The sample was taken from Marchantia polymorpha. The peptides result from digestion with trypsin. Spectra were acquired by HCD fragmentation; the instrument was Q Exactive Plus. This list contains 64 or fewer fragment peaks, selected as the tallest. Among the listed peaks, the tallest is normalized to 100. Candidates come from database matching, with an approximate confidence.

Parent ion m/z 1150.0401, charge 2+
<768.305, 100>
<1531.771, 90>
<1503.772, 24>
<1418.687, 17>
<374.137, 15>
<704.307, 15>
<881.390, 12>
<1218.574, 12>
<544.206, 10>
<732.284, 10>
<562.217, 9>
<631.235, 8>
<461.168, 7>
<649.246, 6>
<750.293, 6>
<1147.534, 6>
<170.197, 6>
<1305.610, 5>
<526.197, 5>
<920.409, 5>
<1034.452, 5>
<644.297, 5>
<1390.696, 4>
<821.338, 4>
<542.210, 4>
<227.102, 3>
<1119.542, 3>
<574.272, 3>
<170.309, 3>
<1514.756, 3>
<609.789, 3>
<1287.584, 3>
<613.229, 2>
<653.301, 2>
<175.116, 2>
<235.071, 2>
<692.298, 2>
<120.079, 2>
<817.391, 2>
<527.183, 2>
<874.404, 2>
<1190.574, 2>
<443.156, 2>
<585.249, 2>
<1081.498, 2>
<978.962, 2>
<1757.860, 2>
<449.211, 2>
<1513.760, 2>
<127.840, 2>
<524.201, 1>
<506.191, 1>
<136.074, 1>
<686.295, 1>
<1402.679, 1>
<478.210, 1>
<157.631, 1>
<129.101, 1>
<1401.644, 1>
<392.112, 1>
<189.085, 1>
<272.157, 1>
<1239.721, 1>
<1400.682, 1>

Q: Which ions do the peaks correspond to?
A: [(768.305, "y7"), (1531.771, "b13"), (1503.772, "a13"), (1418.687, "b12"), (374.137, "PEM(ox) internal"), (704.307, "y7-CH4SO"), (881.390, "y8"), (1218.574, "b10"), (562.217, "PEM(ox)ST internal"), (461.168, "PEM(ox)S internal"), (649.246, "PEM(ox)STS internal"), (750.293, "y7-H2O"), (1147.534, "b9"), (1305.610, "b11"), (920.409, "b7"), (1034.452, "b8"), (644.297, "b11-H2O++"), (1390.696, "a12"), (821.338, "b6"), (542.210, "y5"), (227.102, "PE internal"), (1119.542, "a9"), (1514.756, "b13-NH3"), (609.789, "b10++"), (1287.584, "b11-H2O"), (653.301, "b11++"), (692.298, "b5"), (817.391, "y8-CH4SO"), (1190.574, "a10"), (1081.498, "y10"), (1757.860, "b15"), (449.211, "b3"), (1513.760, "b13-H2O"), (524.201, "y5-H2O"), (136.074, "imm. Y"), (478.210, "y5-CH4SO"), (189.085, "y2-H2O"), (272.157, "LAS internal"), (1400.682, "b12-H2O")]

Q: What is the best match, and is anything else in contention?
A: RYENEEVNLASLIPEM(ox)STST
Confidence: secure

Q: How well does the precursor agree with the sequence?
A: That is an error of -1.3 ppm, since the calculated m/z is 1150.0416.